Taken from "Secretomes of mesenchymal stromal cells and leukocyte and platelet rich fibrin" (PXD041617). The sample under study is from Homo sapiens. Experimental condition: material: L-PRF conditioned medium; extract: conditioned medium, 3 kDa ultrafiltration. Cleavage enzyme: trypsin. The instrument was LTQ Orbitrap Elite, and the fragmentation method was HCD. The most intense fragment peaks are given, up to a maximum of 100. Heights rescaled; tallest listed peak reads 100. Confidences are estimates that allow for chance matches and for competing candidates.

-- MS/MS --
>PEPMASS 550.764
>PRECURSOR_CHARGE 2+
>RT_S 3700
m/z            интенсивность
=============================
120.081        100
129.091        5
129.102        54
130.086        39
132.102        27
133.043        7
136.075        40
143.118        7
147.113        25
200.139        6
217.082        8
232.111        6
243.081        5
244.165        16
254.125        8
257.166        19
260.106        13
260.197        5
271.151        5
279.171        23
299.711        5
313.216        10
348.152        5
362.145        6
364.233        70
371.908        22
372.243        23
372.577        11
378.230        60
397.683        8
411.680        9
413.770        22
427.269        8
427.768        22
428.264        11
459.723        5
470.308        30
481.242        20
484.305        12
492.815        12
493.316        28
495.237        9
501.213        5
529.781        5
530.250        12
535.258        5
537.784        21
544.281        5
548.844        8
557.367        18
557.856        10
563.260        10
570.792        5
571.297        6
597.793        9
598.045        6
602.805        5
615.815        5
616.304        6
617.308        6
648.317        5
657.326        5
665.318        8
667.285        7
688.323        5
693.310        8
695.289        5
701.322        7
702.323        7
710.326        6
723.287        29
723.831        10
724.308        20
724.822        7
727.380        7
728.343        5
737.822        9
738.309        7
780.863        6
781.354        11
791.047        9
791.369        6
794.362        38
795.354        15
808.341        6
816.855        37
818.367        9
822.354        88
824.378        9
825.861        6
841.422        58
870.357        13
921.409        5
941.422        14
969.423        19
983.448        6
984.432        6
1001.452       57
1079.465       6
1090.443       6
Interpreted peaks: 132.102 = y1 +L | 279.171 = y2 +F | 727.380 = y5 +RYE | 841.422 = y6 +N | 1001.452 = y7 +C[Carbamidomethyl] | 260.106 = b2 +VC[Carbamidomethyl] | 530.250 = b4 +NR | 693.310 = b5 +Y | 822.354 = b6 +E | 411.680 = b6++ | 969.423 = b7 +F | 983.448 = y7-H2O | 984.432 = y7-NH3 | 232.111 = a2 | 665.318 = a5 | 794.362 = a6 | 563.260 = int(NRYE) | 120.081 = immonium F | 133.043 = immonium C(cam) | 136.075 = immonium Y
Putative peptide: VC[Carbamidomethyl]NRYEFL
Posterior probability: 99%
PTMs: carbamidomethylation on C2
Elemental formula: C49H73N13O14S
Calculated monoisotopic mass: 1099.5121 Da
Specificity: one end was not made by the enzyme